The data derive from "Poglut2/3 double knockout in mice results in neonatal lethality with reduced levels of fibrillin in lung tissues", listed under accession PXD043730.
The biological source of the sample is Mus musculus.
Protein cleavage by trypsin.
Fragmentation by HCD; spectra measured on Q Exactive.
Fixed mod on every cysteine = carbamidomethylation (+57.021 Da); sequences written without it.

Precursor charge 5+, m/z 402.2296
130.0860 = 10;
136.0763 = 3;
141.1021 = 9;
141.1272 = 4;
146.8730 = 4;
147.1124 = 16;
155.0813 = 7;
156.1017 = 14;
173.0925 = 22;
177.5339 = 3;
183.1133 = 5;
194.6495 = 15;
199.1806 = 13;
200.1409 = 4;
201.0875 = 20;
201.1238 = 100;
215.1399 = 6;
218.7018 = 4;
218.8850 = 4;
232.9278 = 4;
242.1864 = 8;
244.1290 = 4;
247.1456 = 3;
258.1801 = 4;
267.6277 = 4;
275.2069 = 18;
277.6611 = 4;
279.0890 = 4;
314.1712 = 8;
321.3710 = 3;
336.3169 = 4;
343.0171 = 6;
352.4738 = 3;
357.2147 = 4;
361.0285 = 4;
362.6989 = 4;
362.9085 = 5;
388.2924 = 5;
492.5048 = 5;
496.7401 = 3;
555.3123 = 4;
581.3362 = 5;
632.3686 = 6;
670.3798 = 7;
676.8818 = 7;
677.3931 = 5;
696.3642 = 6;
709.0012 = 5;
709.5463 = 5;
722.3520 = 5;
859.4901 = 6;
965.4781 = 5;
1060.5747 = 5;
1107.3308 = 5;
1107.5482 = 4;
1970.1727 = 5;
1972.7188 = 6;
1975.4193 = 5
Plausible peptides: {"DIAEIIKDIHNLEDIKK": "90%"}
Precursor mass error: +3.4 ppm
Cleavages seen: 7 of 16
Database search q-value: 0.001
Protein match: Laminin subunit gamma-1 (Lamc1, P02468)
Protein's organism: Mus musculus
Neutral mass: 2006.112 Da
Residues whose order the peaks leave open: D1-I6, K7-D8, I9-H10, N11-L12, E13-D14
Peak assignments:
130.0860,y1-NH3
147.1124,y1
173.0925,internal AE-CO
194.6495,y3++
201.0875,internal AE
201.1238,a2
242.1864,internal IK
244.1290,internal KD
258.1801,y2-NH3
275.2069,y2
314.1712,internal IAE
357.2147,internal IKD
388.2924,y3
555.3123,y9++
632.3686,y5
676.8818,y11++
859.4901,y7